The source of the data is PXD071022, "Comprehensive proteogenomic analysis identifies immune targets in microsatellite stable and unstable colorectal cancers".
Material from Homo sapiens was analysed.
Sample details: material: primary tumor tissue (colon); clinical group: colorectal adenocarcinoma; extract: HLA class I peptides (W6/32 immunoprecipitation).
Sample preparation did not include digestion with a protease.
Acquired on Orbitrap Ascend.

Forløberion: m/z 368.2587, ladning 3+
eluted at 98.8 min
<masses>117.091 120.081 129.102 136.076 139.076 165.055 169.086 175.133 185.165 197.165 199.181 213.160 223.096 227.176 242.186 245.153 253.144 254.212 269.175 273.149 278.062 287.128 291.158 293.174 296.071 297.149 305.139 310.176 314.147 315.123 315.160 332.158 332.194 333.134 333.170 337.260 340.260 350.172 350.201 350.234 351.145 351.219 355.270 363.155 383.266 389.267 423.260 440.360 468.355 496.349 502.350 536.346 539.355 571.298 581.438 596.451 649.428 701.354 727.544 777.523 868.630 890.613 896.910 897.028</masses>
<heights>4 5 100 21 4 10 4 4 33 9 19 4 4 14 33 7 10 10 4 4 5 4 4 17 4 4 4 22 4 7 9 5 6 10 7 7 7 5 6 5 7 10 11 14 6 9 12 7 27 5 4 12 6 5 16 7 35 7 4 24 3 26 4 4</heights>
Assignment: VILKLLLKY
Match probability: 0.99
Modifications: none; Calculated monoisotopic mass: 1101.7526 Da; Precursor mass error: +1.6 ppm; Share of listed intensity explained: 35%; Bonds covered: 7 of 8; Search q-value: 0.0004; Organism: Homo sapiens; Residues whose order the peaks leave open: K8-Y9
Assignments: immonium Y at 136.076 | a_2 at 185.165 | b_2 at 213.160 | y_2 at 310.176 | int LLL at 340.260 | int ILK at 355.270 | y_6²⁺ at 389.267 | y_3 at 423.260 | int ILKL at 468.355 | y_8²⁺ at 502.350 | y_4 at 536.346 | y_5 at 649.428 | y_6 at 777.523 | y_7 at 890.613